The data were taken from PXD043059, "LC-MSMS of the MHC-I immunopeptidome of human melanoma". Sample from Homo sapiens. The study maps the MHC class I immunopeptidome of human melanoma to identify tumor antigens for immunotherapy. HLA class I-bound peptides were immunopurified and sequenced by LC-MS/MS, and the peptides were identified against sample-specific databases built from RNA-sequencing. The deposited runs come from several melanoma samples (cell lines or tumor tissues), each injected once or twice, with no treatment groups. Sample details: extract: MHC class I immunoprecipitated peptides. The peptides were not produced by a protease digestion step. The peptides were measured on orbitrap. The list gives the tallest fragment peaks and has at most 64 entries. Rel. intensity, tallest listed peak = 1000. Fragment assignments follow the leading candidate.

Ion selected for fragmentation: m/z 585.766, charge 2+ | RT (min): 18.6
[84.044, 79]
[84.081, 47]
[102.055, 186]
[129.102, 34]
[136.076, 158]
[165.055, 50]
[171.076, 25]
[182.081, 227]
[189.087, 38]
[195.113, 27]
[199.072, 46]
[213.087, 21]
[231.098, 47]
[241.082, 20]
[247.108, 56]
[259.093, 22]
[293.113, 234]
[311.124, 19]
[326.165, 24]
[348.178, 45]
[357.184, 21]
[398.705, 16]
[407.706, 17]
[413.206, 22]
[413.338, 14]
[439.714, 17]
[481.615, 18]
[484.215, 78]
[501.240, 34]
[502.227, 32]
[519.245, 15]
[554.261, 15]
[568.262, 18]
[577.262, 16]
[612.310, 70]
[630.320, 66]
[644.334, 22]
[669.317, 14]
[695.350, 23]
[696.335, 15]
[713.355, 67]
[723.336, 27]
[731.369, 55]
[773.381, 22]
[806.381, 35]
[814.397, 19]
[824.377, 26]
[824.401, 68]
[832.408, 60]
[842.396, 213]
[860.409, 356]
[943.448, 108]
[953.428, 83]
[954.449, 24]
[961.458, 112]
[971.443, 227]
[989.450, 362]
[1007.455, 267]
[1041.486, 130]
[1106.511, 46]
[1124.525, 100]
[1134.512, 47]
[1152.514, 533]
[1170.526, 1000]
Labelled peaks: 182.081 = y1+; 311.124 = y2+; 413.206 = y6++; 954.449 = y7+; 1041.486 = y8+; 502.227 = b4+; 630.320 = b5+; 731.369 = b6+; 860.409 = b7+; 989.450 = b8+; 293.113 = y2-H2O+; 199.072 = b2-H2O+; 484.215 = b4-H2O+; 612.310 = b5-H2O+; 713.355 = b6-H2O+; 357.184 = b6-H2O++; 842.396 = b7-H2O+; 971.443 = b8-H2O+; 102.055 = a1+; 189.087 = a2+; 961.458 = a8+; 1170.526 = precursor+; 213.087 = TE-H2O internal; 231.098 = TE internal; 241.082 = EE-H2O internal; 259.093 = EE internal; 84.044 = imm E-H2O; 84.081 = imm K-NH3; 136.076 = imm Y
Call: ESERKTEEY
How sure: 0.99
Other candidates: n/a
PTMs: none
Molecular formula: C48H75N13O21
Share of listed intensity explained: 67%
Protein's organism: Homo sapiens
Neutral mass: 1169.517 Da
Order taken from the database: none